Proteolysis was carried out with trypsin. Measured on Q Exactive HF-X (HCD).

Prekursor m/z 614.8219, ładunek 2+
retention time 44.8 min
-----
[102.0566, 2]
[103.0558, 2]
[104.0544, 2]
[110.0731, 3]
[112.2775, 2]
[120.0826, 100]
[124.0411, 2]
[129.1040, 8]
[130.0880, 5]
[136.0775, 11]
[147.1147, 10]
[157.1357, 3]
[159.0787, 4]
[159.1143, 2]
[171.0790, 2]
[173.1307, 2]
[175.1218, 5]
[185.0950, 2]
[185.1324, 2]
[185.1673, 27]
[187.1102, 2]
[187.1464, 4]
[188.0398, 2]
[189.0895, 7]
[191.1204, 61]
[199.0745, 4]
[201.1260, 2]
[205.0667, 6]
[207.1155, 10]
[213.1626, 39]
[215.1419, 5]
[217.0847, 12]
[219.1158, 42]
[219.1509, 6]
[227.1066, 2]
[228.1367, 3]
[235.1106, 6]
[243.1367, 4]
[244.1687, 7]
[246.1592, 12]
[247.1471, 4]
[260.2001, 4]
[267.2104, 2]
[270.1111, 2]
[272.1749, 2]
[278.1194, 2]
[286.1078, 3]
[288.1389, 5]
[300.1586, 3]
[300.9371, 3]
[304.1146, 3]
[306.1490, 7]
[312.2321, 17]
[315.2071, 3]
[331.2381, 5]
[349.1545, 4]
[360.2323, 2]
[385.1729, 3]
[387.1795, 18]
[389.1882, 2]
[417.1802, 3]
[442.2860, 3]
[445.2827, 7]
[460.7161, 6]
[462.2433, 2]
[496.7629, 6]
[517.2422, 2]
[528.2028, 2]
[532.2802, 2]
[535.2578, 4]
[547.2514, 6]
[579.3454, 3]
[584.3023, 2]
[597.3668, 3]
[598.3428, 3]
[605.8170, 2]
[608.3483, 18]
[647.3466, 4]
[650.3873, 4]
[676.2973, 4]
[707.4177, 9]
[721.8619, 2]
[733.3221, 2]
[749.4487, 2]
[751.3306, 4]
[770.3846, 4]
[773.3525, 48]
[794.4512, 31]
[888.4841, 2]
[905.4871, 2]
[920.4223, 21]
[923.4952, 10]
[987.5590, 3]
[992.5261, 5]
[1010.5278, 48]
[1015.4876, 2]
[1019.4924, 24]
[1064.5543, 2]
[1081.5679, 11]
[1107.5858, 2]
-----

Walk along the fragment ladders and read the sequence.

The neutral mass is 1227.629 Da for the 2+ precursor at m/z 614.8219.

y ladder, starting at 19.018 for water plus a proton, read from the C-terminus:
y1 147.1147: +128.0969 = K
y2 260.2001: +113.0854 = L/I
y3 331.2381: +71.0380 = A
y4 445.2827: +114.0446 = N
y5 608.3483: +163.0656 = Y
y6 707.4177: +99.0694 = V
y7 794.4512: +87.0335 = S
y8 923.4952: +129.0440 = E
y9 1010.5278: +87.0326 = S
y10 1081.5679: +71.0401 = A
Going from the last y ion to the whole peptide (MH+): 147.07 = F

The b ladder begins at 1.007 (a proton) and is read from the N-terminus:
b2 219.1158: +218.1085 = a mass that would fit A + F
b3 306.1490: +87.0332 = S

Result: FASESVYNAIK, 1227.614 Da (calculated). The masses do not tell L from I, so that choice is not read from the ladders.

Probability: 99%
Annotated peaks: 102.0566: E immonium, 120.0826: F immonium, 129.1040: y1-H2O+, 130.0880: y1-NH3+, 136.0775: Y immonium, 147.1147: y1+, 157.1357: int. AI-CO, 159.0787: int. AS, 159.1143: int. SV-CO, 185.1324: int. AI, 187.1102: int. SV, 189.0895: int. SE-CO, 191.1204: a2+, 199.0745: int. SE-H2O, 217.0847: int. SE, 219.1158: b2+, 260.2001: y2+, 278.1194: int. YN, 288.1389: b3-H2O+, 306.1490: b3+, 331.2381: y3+, 349.1545: int. YNA, 417.1802: b4-H2O+, 445.2827: y4+, 462.2433: int. YNAI, 496.7629: y9-H2O++, 532.2802: y10-H2O++, 605.8170: p-H2O++, 608.3483: y5+, 707.4177: y6+, 794.4512: y7+, 905.4871: y8-H2O+, 923.4952: y8+, 992.5261: y9-H2O+, 1010.5278: y9+, 1081.5679: y10+